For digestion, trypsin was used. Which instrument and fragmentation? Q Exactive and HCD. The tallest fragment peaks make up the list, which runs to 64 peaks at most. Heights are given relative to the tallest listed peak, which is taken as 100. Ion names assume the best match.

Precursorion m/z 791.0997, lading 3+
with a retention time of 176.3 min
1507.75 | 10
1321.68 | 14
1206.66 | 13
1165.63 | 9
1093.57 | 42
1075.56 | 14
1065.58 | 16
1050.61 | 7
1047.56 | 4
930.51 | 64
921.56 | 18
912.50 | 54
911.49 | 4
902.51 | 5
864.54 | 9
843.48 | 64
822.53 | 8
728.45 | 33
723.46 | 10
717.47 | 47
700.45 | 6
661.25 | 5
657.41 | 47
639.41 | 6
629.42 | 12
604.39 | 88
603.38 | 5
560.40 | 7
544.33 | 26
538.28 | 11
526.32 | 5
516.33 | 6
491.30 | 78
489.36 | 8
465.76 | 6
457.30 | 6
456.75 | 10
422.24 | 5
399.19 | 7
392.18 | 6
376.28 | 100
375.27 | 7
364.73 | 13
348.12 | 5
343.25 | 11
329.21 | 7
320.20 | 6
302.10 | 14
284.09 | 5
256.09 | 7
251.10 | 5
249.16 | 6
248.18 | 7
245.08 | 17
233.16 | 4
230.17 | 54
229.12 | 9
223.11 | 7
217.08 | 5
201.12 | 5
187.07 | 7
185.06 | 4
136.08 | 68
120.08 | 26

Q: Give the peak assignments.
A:
120.08	imm. F
136.08	imm. Y
187.07	int(AD)
201.12	int(SL)
217.08	int(DE-CO)
223.11	int(SY-CO)
229.12	int(LD)
230.17	cleaved tag
245.08	int(DE)
251.10	int(SY)
284.09	int(DEG-H2O)
302.10	int(DEG)
343.25	b1
376.28	y1
392.18	int(YLD)
457.30	b3
491.30	y2
516.33	a4
526.32	b4-H2O
544.33	b4
604.39	y3
629.42	a5
639.41	b5-H2O
657.41	b5
700.45	a6
717.47	y4
728.45	b6
843.48	b7
864.54	y5
902.51	a8
912.50	b8-H2O
921.56	y6
930.51	b8
1050.61	y7
1065.58	a9
1075.56	b9-H2O
1093.57	b9
1165.63	y8
1206.66	b10
1321.68	b11
1507.75	b13

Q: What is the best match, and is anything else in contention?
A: [TMT6plex]-LGGSLADSYLDEGFLLDK[TMT6plex] [99%]